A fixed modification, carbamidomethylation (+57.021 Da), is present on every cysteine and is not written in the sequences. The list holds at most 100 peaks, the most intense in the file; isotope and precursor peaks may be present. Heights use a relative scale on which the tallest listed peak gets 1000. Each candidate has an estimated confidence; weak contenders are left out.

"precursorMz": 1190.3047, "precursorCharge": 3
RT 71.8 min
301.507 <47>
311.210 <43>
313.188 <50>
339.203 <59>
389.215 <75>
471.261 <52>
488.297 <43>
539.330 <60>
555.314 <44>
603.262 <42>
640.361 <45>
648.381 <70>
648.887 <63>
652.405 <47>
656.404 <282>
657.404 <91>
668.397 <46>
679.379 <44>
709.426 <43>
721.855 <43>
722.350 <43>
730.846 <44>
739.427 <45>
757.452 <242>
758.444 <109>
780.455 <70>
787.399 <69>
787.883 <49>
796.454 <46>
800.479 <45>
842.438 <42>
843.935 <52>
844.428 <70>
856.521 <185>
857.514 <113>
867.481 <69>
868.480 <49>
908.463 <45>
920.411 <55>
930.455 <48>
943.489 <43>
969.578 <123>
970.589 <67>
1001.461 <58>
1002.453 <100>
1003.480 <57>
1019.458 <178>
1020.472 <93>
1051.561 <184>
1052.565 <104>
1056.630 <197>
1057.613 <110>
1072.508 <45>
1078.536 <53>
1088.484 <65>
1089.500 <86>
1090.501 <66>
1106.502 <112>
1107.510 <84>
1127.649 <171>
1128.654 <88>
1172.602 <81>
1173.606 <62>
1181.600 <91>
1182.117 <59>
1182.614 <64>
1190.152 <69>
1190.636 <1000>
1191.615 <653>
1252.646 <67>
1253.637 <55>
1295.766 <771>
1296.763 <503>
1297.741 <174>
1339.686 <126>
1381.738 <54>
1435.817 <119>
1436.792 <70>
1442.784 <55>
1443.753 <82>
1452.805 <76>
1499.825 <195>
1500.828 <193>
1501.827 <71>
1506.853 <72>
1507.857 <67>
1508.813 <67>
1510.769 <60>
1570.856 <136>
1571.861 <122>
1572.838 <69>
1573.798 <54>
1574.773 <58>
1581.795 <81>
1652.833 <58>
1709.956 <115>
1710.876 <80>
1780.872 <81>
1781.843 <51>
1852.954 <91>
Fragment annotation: nothing assigned
Interpretation: no reliable match

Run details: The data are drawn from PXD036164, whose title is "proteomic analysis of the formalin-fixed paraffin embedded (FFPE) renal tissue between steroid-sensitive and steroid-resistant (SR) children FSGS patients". Organism: Homo sapiens. Recorded for this sample: material: kidney biopsy, formalin-fixed paraffin-embedded; clinical group: focal segmental glomerulosclerosis (children). The enzyme used for digestion was trypsin. For these measurements the instrument was Q Exactive HF and fragmentation was done by HCD.